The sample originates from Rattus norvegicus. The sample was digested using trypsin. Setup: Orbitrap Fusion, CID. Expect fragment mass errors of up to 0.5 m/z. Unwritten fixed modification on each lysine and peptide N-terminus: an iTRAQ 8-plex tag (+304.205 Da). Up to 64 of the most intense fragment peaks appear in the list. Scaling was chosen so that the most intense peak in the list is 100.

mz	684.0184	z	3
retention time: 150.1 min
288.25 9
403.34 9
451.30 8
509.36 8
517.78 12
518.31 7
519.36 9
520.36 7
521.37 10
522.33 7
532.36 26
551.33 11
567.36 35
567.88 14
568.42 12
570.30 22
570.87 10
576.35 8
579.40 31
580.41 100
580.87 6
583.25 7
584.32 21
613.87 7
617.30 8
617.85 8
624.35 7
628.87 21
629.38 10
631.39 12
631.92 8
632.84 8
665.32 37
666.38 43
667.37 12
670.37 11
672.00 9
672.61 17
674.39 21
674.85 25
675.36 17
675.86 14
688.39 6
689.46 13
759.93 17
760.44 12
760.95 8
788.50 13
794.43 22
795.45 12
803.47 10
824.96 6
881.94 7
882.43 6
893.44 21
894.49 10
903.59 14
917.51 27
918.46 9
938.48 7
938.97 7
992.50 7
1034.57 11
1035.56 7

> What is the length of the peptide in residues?
Residues: 16.

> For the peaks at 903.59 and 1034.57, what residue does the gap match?
The residue matching the gap of 130.98 is methionine (M), residue mass 131.04.

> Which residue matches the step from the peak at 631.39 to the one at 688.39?
The interval measures 57.00 and matches glycine (G), residue mass 57.02.

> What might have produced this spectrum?
EAALVDMVNDGVEDLR
Conf.: 99%

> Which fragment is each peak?
567.36 → b8^2
917.51 → y8
532.36 → y4
759.93 → b12^2
903.59 → b6
788.50 → b5
689.46 → b4
631.39 → y5
670.37 → y6-18
1034.57 → b7
803.47 → y7
403.34 → y3
288.25 → y2
918.46 → y8 isotope
631.92 → y11^2
576.35 → b3
881.94 → b14^2
938.48 → b15^2
1035.56 → b7 isotope
624.35 → b9^2
688.39 → y6